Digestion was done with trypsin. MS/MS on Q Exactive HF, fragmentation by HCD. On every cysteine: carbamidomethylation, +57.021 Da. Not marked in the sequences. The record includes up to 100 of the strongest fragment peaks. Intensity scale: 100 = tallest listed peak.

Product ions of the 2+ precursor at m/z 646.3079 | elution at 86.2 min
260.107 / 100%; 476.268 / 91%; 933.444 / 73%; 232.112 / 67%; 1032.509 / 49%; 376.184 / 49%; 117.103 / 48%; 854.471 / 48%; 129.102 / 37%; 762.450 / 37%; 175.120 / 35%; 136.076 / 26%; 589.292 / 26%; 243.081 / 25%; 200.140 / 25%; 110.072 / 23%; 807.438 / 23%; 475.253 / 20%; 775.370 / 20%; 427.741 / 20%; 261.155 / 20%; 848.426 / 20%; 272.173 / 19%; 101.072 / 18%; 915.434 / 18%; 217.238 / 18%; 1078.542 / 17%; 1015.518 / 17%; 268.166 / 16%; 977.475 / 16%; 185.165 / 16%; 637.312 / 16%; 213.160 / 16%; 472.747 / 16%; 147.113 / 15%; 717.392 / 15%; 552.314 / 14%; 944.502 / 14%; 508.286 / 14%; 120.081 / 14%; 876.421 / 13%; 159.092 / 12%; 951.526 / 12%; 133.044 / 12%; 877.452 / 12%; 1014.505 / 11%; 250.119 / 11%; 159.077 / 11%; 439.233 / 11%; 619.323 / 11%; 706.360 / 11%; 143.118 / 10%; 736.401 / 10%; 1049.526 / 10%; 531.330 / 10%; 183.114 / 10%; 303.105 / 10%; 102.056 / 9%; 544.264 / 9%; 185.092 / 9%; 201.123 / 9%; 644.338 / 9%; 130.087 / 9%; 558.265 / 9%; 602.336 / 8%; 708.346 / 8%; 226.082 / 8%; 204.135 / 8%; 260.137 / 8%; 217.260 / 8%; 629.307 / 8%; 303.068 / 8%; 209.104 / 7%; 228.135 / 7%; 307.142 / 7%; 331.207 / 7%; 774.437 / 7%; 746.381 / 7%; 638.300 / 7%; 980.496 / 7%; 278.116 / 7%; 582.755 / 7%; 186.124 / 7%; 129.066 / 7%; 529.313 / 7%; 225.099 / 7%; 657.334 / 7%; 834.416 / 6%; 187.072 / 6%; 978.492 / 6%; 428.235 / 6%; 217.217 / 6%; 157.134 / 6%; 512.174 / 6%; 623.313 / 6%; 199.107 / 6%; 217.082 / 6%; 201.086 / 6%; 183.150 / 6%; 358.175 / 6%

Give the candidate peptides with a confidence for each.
{"VCVGTWNVN[+0.9840]GGK": "99%"}

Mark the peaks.
260.107 b2; 933.444 y9; 232.112 a2; 1032.509 y10; 376.184 y4; 129.102 y1-18; 589.292 y6; 475.253 y5; 775.370 y7; 261.155 y3; 915.434 y9-18; 637.312 prec-18^2; 147.113 y1; 876.421 y8; 159.092 Imm-W; 133.044 Imm-C(cam); 1014.505 y10-18; 130.087 y1-17; 204.135 y2; 186.124 y2-18; 358.175 y4-18